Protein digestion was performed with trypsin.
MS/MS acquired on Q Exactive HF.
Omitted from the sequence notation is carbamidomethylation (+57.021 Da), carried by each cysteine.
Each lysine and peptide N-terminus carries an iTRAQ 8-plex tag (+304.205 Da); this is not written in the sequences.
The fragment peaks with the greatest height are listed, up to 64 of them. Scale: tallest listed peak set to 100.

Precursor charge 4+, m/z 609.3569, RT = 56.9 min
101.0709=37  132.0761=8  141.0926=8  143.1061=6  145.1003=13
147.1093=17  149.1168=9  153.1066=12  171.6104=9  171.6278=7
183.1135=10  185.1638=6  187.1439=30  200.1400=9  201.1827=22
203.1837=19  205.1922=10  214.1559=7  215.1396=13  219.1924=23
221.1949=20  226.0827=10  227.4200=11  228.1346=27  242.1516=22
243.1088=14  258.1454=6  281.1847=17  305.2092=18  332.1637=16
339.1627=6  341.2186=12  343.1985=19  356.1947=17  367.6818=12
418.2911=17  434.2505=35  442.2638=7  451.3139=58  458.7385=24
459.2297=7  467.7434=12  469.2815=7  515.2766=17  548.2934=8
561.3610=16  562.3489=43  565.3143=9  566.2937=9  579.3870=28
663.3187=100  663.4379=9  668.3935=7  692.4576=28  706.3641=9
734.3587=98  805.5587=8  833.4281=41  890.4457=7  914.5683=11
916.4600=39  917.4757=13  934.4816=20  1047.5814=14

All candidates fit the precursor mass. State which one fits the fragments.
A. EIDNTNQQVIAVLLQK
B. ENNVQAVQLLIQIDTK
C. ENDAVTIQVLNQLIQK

Answer C: ENDAVTIQVLNQLIQK. The number of matched b and y ions is 5 for A, 3 for B and 11 for C.

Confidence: 99%
Labelled peaks: 101.0709 Imm-Q; 187.1439 internal-TI-CO; 200.1400 internal-QV-CO; 215.1396 internal-TI; 228.1346 internal-QV; 243.1088 internal-NQ; 305.2092 intact tag; 341.2186 internal-IQV; 343.1985 internal-TIQ; 434.2505 b1; 442.2638 internal-VTIQ; 451.3139 y1; 548.2934 b2; 561.3610 y2-H2O; 562.3489 y2-NH3; 579.3870 y2; 663.3187 b3; 692.4576 y3; 706.3641 a4; 734.3587 b4; 805.5587 y4; 833.4281 b5; 916.4600 b6-H2O; 934.4816 b6; 1047.5814 b7